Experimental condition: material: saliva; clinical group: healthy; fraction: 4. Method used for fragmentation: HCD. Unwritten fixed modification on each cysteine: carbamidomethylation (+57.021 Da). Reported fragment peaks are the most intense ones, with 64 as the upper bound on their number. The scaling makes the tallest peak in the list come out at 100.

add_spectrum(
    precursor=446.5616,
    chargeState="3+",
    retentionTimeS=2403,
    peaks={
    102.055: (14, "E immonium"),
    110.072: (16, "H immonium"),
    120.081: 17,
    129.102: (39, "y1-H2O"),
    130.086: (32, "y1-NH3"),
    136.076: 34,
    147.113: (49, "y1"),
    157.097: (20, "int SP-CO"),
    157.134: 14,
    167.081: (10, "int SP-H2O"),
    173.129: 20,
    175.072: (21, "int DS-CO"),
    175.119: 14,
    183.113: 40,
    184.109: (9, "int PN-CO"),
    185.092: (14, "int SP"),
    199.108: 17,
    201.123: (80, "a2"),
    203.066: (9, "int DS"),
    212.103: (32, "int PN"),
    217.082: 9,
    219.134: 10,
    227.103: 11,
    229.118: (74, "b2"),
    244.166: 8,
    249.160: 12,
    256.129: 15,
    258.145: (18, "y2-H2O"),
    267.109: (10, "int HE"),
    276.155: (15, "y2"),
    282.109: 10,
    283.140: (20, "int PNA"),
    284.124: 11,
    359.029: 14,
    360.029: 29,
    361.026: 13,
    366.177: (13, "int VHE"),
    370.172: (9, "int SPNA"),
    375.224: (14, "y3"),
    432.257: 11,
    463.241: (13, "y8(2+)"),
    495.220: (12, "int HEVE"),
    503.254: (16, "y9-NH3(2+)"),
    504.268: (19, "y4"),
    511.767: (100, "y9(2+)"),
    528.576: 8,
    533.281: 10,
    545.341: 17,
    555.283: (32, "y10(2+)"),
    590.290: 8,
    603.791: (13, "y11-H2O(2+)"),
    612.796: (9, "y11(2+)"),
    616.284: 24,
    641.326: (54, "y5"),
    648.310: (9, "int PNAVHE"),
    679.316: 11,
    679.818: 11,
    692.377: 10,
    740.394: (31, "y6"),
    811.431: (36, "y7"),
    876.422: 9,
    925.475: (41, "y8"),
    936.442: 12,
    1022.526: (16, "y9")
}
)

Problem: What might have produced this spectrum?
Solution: LDSPNAVHEVEK 99%

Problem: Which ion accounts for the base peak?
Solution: m/z 511.767 corresponds to y9(2+), i.e. the last 9 residues (PNAVHEVEK), charge 2+.